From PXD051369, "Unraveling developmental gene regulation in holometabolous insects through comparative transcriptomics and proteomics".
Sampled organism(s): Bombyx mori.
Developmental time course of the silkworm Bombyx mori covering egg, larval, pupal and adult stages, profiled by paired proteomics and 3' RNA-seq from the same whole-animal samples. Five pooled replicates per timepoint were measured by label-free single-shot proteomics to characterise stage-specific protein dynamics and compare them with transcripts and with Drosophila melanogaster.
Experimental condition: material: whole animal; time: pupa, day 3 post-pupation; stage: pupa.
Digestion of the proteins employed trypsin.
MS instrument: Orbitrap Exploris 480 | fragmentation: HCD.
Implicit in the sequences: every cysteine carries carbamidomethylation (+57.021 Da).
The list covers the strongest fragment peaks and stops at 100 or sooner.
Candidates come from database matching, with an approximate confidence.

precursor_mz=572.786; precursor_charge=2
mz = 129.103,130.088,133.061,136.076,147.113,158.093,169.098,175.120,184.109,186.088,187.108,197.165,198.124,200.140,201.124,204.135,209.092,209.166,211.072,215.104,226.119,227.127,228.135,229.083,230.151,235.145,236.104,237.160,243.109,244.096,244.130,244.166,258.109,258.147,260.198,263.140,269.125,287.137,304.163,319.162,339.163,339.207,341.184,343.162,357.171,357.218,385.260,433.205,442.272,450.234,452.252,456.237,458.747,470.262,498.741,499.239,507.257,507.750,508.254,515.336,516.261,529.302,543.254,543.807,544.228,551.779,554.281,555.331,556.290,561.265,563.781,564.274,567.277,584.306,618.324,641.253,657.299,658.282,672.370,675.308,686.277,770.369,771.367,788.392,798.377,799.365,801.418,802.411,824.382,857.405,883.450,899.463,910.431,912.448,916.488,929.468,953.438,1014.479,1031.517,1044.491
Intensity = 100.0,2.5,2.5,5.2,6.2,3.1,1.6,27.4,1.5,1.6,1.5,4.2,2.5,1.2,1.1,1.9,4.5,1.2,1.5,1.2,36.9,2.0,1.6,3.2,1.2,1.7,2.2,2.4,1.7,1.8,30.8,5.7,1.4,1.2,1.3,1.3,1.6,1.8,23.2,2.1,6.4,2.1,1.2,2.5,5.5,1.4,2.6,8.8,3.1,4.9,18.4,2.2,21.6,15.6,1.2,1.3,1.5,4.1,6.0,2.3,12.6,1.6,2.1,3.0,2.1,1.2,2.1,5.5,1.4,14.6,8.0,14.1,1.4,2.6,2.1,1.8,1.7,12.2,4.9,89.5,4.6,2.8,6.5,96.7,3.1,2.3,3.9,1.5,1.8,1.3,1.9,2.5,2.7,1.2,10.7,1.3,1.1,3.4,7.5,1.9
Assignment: EQVVQQQ[+0.9840]ER
Est. probability: 0.98
Mods: deamidation on Q7
Elemental formula: C46H77N15O19
Calculated monoisotopic mass: 1143.5520 Da
Cleavages seen: 6 of 8
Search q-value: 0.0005
From protein: KETTIN (Bmkettin, Q8T103)
Species: Bombyx mori
Order not fixed by the main ion series: E1-Q2, V4-Q5
Assignments:
- 175.120: y1
- 304.163: y2
- 433.205: y3
- 561.265: y4
- 788.392: y6
- 258.109: b2
- 584.306: b5
- 158.093: y1-17
- 287.137: y2-17
- 543.254: y4-18
- 771.367: y6-17
- 567.277: b5-17
- 824.382: b7-17
- 563.781: precursor-18^2
- 564.274: precursor-17^2